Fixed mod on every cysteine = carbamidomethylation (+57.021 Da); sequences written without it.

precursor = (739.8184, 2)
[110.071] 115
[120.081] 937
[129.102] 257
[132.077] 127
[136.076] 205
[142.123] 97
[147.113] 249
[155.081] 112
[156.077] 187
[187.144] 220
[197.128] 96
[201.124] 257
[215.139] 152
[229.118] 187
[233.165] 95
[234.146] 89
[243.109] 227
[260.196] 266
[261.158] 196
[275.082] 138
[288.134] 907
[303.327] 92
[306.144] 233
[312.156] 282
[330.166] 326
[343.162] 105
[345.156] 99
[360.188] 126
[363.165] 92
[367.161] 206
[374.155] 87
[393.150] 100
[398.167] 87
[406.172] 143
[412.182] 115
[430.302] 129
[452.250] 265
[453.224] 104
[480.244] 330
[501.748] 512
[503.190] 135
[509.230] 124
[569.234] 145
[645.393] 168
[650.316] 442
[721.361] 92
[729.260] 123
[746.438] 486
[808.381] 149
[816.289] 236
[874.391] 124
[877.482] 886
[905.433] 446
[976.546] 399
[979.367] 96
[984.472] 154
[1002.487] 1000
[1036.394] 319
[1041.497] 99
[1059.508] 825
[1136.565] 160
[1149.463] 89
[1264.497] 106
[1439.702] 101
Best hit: ITDLGYSCYYSH (firm, 99%)
Mods: only the fixed ones
Chemical formula: C66H91N15O22S
Calculated mass: 1477.6184 Da
Error: +2.6 ppm
Intensity explained: 20%
Bonds covered: 10 of 11
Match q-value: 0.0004
Neutral mass: 1477.622 Da
Order not shown by the fragments: I1-T2
Labelled peaks: 110.071 H immonium | 136.076 Y immonium | 156.077 y1 | 187.144 a2 | 197.128 b2-H2O | 215.139 b2 | 243.109 y2 | 312.156 b3-H2O | 330.166 b3 | 406.172 y3 | 569.234 y4 | 729.260 y5 | 816.289 y6 | 979.367 y7 | 1036.394 y8 | 1149.463 y9 | 1264.497 y10

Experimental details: Protein cleavage by trypsin. Frag. method: HCD.